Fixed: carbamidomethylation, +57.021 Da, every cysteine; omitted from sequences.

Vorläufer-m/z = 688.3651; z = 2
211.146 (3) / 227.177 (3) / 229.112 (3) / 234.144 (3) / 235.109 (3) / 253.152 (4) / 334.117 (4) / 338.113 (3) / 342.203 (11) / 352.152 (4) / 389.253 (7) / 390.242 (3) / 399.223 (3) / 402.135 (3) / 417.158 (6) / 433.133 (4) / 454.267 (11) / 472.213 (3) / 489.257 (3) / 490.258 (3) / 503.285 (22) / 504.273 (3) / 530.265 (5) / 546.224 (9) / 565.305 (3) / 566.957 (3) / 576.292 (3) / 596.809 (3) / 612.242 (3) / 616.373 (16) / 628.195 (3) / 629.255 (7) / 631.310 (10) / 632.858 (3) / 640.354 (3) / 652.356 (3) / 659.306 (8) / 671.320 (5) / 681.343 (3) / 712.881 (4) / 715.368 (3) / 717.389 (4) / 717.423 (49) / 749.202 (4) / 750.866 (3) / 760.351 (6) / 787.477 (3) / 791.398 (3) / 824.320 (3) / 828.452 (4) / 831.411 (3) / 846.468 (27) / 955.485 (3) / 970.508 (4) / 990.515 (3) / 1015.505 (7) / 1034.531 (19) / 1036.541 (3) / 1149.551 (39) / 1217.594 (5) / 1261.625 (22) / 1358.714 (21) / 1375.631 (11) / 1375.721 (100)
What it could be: {"LLDGMETLNITR": "secure"}
Mods: none
Share of listed intensity explained: 60%
Explained peaks: b2 (227.18), b3 (342.20), y3 (389.25), b4 (399.22), y8²⁺ (489.26), y4 (503.29), b5 (530.27), y5 (616.37), a6 (631.31), b6 (659.31), y6 (717.42), b7 (760.35), y7-H2O (828.45), y7 (846.47), y9 (1034.53), y10 (1149.55), precursor (1375.72)

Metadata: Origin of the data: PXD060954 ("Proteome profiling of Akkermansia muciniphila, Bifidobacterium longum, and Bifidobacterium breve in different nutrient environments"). Taxon: Akkermansia muciniphila ATCC BAA-835. Sample details: strain: ATCC BAA-835; treatment: monoculture; medium: BHI base medium; material: cell pellet; time: 24 h. Digestion: trypsin. For these measurements the instrument was timsTOF Pro.